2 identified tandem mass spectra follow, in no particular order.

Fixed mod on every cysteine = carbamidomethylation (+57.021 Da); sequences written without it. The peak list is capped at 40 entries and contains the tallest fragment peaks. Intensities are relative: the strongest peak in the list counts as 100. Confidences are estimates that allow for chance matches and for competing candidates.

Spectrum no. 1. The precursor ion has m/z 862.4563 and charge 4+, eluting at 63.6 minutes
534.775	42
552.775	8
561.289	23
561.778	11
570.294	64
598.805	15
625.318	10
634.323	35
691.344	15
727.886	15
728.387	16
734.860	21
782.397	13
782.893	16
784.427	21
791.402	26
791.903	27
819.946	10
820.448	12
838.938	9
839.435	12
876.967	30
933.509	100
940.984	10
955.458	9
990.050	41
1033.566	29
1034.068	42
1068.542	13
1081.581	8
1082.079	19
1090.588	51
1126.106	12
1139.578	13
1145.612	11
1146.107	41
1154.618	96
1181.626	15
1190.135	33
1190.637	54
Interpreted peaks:
- y12++, 727.886
- y13++ +L, 784.427
- y14++ +A, 819.946
- y15++ +N, 876.967
- y16++ +L, 933.509
- y17++ +L, 990.050
- y18++ +S, 1033.566
- y19++ +N, 1090.588
- y20++ +A, 1126.106
- y21++ +G, 1154.618
- y22++ +A, 1190.135
- b9+, 955.458
- b10+ +L, 1068.542
- b10++, 534.775
- b11+ +A, 1139.578
- b11++, 570.294
- b12++ +G, 598.805
- b13++ +A, 634.323
- b14++ +N, 691.344
- b15++ +S, 734.860
- b16++ +L, 791.402
- y19-H2O++, 1081.581
- y19-NH3++, 1082.079
- y21-H2O++, 1145.612
- y21-NH3++, 1146.107
- y22-NH3++, 1181.626
- b11-H2O++, 561.289
- b11-NH3++, 561.778
- b13-H2O++, 625.318
- b16-H2O++, 782.397
- b16-NH3++, 782.893
- b17-H2O++, 838.938
- b17-NH3++, 839.435
- y12++ 13C, 728.387
- b16++ 13C, 791.903
- y14++ 13C, 820.448
- y18++ 13C, 1034.068
- y22++ 13C, 1190.637
Likeliest peptide: TNDRPSIGNLAGANSLLNALPEEVIQHTFNLK
Chance of being right: 90%
Order taken from the database: T1-N9, P21-K32

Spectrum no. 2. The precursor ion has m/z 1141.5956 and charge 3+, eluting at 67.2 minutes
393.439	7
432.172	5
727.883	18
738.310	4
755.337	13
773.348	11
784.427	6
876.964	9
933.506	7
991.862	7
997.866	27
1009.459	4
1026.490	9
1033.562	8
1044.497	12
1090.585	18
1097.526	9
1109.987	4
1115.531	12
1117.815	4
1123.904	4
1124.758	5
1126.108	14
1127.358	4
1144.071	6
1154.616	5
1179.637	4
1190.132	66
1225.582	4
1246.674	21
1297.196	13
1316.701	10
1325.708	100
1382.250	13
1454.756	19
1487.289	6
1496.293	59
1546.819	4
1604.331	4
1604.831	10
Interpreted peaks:
- y12+, 1454.756
- y12++, 727.883
- y13++ +L, 784.427
- y15++ +NA, 876.964
- y16++ +L, 933.506
- y18++ +SL, 1033.562
- y19++ +N, 1090.585
- y20++ +A, 1126.108
- y21++ +G, 1154.616
- y22++ +A, 1190.132
- y23++ +L, 1246.674
- y24++ +T, 1297.196
- y25++ +G, 1325.708
- y26++ +I, 1382.250
- y28++ +PM, 1496.293
- y29++ +T, 1546.819
- y30++ +D, 1604.331
- b4+, 432.172
- b7+ +PMI, 773.348
- b10+ +GTL, 1044.497
- b11+ +A, 1115.531
- y25-H2O++, 1316.701
- y28-H2O++, 1487.289
- b7-H2O+, 755.337
- b10-H2O+, 1026.490
- b11-H2O+, 1097.526
- b13-H2O+, 1225.582
- y30++ 13C, 1604.831
Likeliest peptide: TNDTPMIGTLAGANSLLNALPEEVIQHTFNLK
Chance of being right: 99%
Order taken from the database: T1-N2, P5-M6, S15-L16, N18-A19, P21-K32

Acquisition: Proteolysis was carried out with trypsin. Mass spectrometer LTQ Orbitrap, fragmentation CID.